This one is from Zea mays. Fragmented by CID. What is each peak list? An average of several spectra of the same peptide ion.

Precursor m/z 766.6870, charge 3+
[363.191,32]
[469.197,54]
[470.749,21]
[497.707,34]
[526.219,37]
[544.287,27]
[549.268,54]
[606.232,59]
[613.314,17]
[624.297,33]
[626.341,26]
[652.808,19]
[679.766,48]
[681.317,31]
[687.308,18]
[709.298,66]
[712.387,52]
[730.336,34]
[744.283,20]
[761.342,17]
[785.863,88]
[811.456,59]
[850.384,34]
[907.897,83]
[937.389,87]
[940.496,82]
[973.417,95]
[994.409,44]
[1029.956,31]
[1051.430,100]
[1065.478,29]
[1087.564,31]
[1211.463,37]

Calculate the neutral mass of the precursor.
2297.039 Da [(m/z − 1.00728) × 3].

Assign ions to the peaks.
y3 +STR = 363.191; y4 +W = 549.268; y5 +C(cam) = 709.298; y7 +PM = 937.389; y7++ = 469.197; y8 +G = 994.409; y8++ = 497.707; y9 +G = 1051.430; y9++ = 526.219; y10 +C(cam) = 1211.463; y10++ = 606.232; y11++ +F = 679.766; y12++ +E = 744.283; b7 = 613.314; b8 +V = 712.387; b9 +V = 811.456; b10 +E = 940.496; b10++ = 470.749; b11 +F = 1087.564; b11++ = 544.287; b12++ +C(cam) = 624.297; b13++ +G = 652.808; b14++ +G = 681.317

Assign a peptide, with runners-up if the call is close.
GKPAASTVVEFC(cam)GGPMC(cam)WSTR
Estimated probability: 0.99

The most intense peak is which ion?
The annotation at m/z 1051.430 is y9, which stands for the last 9 residues (GGPMCWSTR), charge 1+.

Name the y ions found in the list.
y3, y4, y5, y7, y8, y9, y10, y11 and y12.

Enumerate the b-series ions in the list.
b7, b8, b9, b10, b11, b12, b13 and b14.

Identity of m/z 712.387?
The ion b8 gives the peak at m/z 712.387; it corresponds to the first 8 residues (GKPAASTV), charge 1+.